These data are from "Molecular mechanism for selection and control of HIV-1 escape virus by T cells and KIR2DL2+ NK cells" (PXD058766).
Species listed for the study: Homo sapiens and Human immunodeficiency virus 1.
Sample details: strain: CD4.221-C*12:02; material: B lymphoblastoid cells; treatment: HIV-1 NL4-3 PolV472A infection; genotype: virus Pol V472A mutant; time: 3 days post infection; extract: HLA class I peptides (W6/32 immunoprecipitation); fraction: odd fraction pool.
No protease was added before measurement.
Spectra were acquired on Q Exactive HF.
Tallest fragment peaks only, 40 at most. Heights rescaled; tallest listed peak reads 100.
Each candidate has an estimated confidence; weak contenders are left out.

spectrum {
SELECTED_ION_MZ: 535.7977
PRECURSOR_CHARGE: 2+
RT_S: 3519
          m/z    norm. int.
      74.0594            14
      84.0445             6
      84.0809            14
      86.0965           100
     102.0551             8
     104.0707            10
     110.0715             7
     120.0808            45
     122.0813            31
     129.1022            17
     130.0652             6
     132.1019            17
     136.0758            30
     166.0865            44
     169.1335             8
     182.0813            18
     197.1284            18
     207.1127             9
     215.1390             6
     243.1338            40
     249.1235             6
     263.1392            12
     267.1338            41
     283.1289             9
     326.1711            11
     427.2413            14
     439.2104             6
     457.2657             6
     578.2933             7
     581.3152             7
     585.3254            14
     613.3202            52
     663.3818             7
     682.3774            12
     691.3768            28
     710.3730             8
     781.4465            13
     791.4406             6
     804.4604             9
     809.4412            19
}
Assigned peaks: 74.06 = a1; 84.08 = imm. K-17; 86.10 = imm. L/I; 120.08 = imm. F; 136.08 = imm. Y; 166.09 = y1; 197.13 = int(IT-18); 215.14 = int(IT); 249.12 = y2-18; 267.13 = y2; 578.29 = b5; 663.38 = a6; 691.38 = b6; 804.46 = b7
Top candidate: TAKYNIITF
Conf.: confident, 99%
Mods: none
Calculated mass: 1069.5808 Da
Precursor error: +0.0 ppm
Matched intensity: 50%
Bonds covered: 4 of 8
From protein: Phospholipid-transporting ATPase IA (ATP8A1, Q9Y2Q0)
Protein's organism: Homo sapiens
Observed mass: 1069.581 Da